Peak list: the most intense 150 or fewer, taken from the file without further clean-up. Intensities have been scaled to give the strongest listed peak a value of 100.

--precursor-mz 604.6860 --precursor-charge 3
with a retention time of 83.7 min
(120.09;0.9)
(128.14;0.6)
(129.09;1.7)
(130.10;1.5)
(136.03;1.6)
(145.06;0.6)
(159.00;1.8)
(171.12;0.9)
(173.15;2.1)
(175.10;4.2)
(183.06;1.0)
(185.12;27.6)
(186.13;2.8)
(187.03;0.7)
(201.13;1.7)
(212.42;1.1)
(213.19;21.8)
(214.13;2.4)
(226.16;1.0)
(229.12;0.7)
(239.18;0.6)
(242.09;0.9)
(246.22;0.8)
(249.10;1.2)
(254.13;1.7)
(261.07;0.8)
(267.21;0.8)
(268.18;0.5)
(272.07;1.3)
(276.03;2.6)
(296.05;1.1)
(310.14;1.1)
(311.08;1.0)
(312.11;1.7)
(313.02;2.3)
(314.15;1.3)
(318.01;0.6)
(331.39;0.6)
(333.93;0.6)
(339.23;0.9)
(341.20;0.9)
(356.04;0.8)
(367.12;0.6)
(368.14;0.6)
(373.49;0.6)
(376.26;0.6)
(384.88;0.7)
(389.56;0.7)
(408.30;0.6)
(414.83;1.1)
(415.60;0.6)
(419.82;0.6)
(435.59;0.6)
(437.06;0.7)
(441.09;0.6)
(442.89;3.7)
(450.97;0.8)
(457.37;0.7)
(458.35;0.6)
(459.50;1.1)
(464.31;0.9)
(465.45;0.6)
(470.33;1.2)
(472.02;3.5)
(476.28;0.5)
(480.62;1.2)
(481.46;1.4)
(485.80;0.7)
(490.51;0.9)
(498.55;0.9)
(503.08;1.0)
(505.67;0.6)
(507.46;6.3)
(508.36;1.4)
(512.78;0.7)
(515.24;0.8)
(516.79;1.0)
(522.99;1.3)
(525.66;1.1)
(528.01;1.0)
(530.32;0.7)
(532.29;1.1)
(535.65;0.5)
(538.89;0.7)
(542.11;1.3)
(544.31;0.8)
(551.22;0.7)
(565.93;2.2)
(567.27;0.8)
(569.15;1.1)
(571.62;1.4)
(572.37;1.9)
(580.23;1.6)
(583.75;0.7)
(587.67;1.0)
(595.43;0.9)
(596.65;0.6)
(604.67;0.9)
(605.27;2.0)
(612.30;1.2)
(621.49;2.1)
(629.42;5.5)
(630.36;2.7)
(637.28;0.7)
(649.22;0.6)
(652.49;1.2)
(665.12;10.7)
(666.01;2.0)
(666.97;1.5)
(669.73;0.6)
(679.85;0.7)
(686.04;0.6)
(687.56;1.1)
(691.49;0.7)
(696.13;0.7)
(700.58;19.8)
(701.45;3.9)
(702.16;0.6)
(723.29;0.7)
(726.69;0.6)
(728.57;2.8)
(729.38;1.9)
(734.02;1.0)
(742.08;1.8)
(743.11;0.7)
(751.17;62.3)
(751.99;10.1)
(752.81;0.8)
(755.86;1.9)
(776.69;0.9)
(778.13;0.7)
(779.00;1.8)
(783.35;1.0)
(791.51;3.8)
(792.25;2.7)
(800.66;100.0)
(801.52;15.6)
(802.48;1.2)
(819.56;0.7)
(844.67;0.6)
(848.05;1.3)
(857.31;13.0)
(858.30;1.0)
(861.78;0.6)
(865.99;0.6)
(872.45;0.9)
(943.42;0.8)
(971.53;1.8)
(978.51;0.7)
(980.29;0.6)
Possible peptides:
- VLVTASVEERVPPFLR | confident
Elemental formula: C83H138N22O23
Calculated monoisotopic mass: 1811.0305 Da
Error: +3.1 ppm
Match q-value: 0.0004
Ions assigned: {"175.10": "y1", "185.12": "a2", "213.19": "b2", "442.89": "y7^2", "507.46": "y8^2", "621.49": "y10^2", "629.42": "y5", "630.36": "y5 isotope", "665.12": "y11^2", "700.58": "y12^2", "728.57": "y6", "751.17": "y13^2", "791.51": "y14-H2O^2", "800.66": "y14^2", "857.31": "y15^2"}

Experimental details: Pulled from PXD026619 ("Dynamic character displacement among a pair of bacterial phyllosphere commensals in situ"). Organisms in this study: Rhizobium sp. Leaf68 and Sphingomonas sp. Leaf257. The proteins underwent trypsin digestion. Instrument: Orbitrap Fusion, HCD. The fragment scans are low resolution (about ±0.5 m/z).